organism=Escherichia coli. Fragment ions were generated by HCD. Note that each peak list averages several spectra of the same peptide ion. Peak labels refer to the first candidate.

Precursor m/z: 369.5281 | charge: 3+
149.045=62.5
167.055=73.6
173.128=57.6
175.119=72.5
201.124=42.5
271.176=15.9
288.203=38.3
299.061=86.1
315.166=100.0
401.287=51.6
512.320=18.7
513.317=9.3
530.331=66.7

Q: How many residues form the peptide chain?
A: It has 9 residues.

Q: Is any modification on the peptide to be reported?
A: No, nothing to report.

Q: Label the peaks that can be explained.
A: 173.128 = a(2) | 175.119 = y(1) | 201.124 = b(2) | 271.176 = y(2)-NH3 | 288.203 = y(2) | 315.166 = b(3) | 401.287 = y(3) | 512.320 = y(4)-H2O | 513.317 = y(4)-H2O isotope | 530.331 = y(4)

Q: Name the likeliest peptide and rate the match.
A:
#1 TVNMMELIR - very high

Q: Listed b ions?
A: b2 and b3.